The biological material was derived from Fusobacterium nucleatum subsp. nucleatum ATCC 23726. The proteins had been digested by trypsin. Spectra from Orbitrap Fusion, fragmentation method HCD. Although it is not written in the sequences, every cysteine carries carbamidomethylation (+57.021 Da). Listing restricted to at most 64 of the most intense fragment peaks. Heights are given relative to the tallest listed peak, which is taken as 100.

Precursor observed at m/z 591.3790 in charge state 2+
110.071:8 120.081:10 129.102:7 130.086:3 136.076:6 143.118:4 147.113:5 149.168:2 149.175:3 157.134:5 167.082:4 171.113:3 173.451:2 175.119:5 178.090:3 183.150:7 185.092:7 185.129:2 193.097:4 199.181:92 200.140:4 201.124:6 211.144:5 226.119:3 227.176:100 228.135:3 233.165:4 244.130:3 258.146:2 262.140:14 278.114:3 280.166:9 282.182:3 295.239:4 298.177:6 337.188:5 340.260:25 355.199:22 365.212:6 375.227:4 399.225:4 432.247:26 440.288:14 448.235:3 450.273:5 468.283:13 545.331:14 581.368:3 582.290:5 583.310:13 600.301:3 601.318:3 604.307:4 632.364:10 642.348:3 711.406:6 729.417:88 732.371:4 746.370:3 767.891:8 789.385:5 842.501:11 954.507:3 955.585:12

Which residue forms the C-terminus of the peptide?
K, that is, lysine.

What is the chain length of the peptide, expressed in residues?
11 residues long.

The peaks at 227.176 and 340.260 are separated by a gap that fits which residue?
The two peaks differ by 113.084; this matches leucine or isoleucine (L/I), residue mass 113.084.

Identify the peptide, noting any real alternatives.
IILIPSIGIDK (confidence 99%)

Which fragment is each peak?
- 227.176: b2
- 199.181: a2
- 729.417: y7
- 432.247: y4
- 340.260: b3
- 355.199: int PSIG
- 262.140: y2
- 545.331: y5
- 583.310: int PSIGID
- 468.283: int PSIGI
- 955.585: y9
- 842.501: y8
- 632.364: y6
- 280.166: int IPS-H2O
- 129.102: y1-H2O
- 183.150: int IP-CO
- 185.092: int PS
- 298.177: int IPS
- 711.406: y7-H2O
- 201.124: int SI
- 365.212: y7++
- 147.113: y1
- 211.144: int IP
- 143.118: int IG-CO
- 375.227: y3
- 167.082: int PS-H2O
- 399.225: int IGID
- 130.086: y1-NH3
- 171.113: int IG
- 244.130: y2-H2O
- 258.146: int SIG

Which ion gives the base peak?
m/z 227.176 = b2; the first 2 residues (II), charge 1+.

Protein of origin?
D-galactose/methyl-galactoside binding periplasmic protein MglB (mglB, D5RD12), residues 324 to 334.